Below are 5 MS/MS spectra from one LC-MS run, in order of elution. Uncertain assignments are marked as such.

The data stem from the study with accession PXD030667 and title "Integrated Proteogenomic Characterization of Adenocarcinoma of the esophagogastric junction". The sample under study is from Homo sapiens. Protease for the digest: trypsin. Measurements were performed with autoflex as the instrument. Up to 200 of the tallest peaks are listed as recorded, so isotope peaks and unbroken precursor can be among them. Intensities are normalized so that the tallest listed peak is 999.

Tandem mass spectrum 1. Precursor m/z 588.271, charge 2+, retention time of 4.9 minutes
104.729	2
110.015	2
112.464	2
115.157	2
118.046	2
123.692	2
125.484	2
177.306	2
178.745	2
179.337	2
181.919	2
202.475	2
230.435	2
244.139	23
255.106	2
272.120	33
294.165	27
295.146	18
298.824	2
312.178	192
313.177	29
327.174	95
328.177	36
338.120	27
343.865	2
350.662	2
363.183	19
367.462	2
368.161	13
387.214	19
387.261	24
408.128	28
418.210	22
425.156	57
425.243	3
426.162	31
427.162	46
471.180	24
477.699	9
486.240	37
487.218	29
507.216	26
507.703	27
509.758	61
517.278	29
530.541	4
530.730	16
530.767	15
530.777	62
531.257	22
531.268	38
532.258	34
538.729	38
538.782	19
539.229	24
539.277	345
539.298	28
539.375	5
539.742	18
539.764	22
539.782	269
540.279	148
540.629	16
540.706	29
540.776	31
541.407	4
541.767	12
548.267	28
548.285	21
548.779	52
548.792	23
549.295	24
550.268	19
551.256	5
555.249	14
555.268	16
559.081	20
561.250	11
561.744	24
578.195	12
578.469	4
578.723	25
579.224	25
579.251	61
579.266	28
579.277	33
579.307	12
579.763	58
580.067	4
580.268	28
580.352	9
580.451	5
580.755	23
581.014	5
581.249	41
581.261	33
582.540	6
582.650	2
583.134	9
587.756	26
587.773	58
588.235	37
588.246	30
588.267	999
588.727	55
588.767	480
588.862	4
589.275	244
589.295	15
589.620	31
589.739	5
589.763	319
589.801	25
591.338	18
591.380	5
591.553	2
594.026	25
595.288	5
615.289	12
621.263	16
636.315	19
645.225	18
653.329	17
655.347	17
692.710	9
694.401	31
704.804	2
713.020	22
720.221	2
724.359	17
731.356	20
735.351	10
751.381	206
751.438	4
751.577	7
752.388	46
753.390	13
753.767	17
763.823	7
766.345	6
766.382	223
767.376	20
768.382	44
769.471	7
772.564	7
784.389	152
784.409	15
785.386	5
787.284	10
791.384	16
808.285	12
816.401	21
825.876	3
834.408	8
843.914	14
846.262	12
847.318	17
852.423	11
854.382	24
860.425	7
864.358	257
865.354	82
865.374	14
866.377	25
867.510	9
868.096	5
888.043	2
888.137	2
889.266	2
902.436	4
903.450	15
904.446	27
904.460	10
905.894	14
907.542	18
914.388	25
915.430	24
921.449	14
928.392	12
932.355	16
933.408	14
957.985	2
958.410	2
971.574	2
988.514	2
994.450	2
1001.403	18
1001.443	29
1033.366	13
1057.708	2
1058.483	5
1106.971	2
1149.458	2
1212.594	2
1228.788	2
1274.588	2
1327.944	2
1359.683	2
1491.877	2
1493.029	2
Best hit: SRT[Phospho]PVQDHR
Probability: 45%
Competing matches: another sequence or form (confidence 55%)
Peaks accounted for: 244.139 b2+; 294.165 y2-H2O+; 295.146 y2-NH3+; 312.178 y2+; 327.174 b3-H3PO4+; 328.177 b3-H3PO4+ iso1; 338.120 internal-RT[Phospho]; 408.128 b3-NH3+; 425.156 b3+; 426.162 b3+ iso1; 539.277 parent-H3PO4++; 555.268 y4+; 579.266 parent-H2O++; 579.763 parent-NH3++; 580.268 parent-NH3++ iso1; 588.267 parent++; 588.767 parent++ iso1; 621.263 b5+; 636.315 y5-H2O+; 751.381 y6+; 752.388 y6+ iso1; 753.390 y6+ iso2; 766.382 b7-H3PO4+; 834.408 y7-H3PO4+; 847.318 b7-NH3+; 864.358 b7+; 865.354 b7+ iso1; 903.450 b8-H3PO4+; 904.460 b8-H3PO4+ iso1; 914.388 y7-H2O+; 1001.403 b8+

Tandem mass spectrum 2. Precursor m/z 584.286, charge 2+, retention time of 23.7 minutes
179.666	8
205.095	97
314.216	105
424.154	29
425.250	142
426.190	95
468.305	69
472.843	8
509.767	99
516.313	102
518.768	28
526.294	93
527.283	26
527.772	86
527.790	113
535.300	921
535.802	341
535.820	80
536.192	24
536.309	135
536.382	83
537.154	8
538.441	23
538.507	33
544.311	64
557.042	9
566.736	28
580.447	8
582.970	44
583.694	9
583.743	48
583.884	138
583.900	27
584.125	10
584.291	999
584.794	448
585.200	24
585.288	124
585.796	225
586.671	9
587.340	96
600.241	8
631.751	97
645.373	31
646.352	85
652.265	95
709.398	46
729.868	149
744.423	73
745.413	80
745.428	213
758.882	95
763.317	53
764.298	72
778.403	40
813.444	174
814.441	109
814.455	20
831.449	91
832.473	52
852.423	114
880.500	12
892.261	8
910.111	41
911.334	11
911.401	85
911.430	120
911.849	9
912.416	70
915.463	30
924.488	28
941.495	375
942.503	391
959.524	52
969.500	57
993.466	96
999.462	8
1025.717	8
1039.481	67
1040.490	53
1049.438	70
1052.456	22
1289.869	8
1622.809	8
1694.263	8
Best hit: KQS[Phospho]VEEIVR
Probability: 80%
Competing matches: another sequence or form (confidence 20%)
Peaks accounted for: 424.154 b3+; 425.250 b4-H3PO4+; 516.313 y4+; 535.300 parent-H3PO4++; 535.802 parent-H3PO4++ iso1; 584.291 parent++; 584.794 parent++ iso1; 652.265 b5+; 744.423 y6+; 813.444 y7-H3PO4+; 814.441 y7-H3PO4+ iso1; 911.430 y7+; 941.495 y8-H3PO4+; 942.503 y8-H3PO4+ iso1; 993.466 b8+; 1039.481 y8+; 1040.490 y8+ iso1

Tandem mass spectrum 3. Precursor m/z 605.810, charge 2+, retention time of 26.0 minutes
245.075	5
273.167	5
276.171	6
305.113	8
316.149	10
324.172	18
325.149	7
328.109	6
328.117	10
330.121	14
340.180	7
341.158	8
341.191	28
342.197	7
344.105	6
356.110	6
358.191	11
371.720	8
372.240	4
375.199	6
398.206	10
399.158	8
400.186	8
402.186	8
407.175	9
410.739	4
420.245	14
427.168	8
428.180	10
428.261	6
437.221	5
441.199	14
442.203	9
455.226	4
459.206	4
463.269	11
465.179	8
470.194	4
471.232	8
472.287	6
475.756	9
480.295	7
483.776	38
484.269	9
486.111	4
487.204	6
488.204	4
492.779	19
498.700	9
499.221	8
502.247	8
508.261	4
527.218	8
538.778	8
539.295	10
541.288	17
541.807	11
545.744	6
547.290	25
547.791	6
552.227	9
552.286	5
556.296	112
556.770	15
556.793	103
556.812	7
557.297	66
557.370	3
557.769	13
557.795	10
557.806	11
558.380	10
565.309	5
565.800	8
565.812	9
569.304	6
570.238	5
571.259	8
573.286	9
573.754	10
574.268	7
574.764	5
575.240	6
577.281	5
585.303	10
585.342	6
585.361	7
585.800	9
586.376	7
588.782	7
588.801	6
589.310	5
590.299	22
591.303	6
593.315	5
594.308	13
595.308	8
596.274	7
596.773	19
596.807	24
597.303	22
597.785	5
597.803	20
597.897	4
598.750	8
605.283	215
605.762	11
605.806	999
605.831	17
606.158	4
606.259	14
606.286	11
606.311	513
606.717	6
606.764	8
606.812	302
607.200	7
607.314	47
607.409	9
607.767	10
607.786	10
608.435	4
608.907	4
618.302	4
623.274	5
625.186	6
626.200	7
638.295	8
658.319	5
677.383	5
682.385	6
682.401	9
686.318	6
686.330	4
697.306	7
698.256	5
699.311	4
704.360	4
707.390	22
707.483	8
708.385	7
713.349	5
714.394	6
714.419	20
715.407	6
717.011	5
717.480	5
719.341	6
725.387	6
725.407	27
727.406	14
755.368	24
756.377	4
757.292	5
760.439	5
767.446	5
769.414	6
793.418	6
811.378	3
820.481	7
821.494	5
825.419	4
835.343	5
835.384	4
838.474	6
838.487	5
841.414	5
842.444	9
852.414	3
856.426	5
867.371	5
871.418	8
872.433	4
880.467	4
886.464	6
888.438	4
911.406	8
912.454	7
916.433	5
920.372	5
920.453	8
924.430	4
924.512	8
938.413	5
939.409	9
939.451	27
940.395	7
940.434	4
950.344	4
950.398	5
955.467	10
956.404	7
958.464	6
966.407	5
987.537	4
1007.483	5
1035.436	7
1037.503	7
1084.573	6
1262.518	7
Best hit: NVQLTDAGTYK selected as M+1
Probability: 30%
Competing matches: another sequence or form (confidence 70%)
Peaks accounted for: 324.172 b3-H2O+; 325.149 b3-NH3+; 596.807 parent-NH3++; 597.303 parent-NH3++ iso1; 597.803 parent-NH3++ iso2; 755.368 y7+; 756.377 y7+ iso1

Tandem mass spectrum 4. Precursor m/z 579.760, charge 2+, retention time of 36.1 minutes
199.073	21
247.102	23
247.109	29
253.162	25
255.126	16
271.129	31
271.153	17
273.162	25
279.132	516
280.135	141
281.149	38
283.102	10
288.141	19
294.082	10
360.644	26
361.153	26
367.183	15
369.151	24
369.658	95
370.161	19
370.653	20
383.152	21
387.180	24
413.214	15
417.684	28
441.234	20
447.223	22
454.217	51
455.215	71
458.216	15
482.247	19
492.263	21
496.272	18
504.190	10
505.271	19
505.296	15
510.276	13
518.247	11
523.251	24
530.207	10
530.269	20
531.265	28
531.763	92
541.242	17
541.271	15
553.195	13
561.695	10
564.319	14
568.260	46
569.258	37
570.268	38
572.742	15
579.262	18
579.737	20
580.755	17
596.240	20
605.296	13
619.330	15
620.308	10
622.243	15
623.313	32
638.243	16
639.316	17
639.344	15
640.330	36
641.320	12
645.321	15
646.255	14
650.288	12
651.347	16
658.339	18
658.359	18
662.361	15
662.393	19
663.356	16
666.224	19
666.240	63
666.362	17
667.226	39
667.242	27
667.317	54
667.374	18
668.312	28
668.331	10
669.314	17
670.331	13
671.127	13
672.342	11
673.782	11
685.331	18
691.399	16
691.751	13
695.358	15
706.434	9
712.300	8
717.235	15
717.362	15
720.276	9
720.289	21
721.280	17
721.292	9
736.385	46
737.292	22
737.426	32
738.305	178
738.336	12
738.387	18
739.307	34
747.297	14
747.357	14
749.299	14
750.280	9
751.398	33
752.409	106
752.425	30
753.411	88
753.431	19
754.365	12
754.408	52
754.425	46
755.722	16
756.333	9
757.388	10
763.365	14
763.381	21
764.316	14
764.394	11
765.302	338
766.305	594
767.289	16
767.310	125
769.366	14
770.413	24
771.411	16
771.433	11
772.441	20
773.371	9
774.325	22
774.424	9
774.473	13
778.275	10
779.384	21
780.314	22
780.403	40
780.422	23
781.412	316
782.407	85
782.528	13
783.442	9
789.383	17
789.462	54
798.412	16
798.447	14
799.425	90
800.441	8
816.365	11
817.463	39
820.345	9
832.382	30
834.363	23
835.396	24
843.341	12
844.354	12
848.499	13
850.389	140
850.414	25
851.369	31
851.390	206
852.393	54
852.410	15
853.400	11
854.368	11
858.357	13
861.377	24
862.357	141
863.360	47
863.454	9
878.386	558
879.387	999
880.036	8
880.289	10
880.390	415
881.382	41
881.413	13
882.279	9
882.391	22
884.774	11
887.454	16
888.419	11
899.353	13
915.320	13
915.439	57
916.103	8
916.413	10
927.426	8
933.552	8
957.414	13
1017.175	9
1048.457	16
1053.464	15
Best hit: none found

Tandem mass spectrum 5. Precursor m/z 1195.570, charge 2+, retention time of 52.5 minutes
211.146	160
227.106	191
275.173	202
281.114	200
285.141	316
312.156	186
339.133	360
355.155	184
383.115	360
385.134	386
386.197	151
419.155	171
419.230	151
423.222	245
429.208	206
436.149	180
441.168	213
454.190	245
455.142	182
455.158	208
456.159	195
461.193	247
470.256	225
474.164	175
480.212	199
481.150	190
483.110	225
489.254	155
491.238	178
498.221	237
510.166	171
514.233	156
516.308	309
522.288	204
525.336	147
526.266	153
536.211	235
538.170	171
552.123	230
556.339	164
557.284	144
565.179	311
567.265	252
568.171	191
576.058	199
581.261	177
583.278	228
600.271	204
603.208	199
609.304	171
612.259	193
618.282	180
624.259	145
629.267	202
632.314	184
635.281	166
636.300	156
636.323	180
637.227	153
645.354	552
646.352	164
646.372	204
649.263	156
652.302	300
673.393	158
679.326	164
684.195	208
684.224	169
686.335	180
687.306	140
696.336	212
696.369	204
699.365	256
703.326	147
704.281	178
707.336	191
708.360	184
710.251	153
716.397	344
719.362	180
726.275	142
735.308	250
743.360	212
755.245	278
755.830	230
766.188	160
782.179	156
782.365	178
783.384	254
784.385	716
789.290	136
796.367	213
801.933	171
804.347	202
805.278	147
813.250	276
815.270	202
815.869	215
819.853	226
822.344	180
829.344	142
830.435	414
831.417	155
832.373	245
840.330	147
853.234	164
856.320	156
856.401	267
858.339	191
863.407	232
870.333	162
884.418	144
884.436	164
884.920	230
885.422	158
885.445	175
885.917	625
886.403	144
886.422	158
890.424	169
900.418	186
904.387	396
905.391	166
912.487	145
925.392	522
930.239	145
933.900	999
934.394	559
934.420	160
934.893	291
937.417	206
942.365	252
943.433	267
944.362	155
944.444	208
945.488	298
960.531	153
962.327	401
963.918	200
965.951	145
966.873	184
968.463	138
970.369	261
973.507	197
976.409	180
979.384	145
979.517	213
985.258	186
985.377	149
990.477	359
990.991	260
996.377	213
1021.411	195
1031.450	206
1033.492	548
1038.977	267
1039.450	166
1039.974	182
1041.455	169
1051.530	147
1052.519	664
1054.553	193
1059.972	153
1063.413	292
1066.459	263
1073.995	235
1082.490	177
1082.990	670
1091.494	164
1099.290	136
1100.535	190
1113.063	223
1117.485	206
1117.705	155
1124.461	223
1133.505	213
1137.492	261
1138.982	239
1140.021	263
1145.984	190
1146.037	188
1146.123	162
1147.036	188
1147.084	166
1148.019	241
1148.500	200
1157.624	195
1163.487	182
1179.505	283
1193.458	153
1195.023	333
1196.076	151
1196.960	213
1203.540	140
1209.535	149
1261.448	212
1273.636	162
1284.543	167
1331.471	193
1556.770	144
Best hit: no reliable match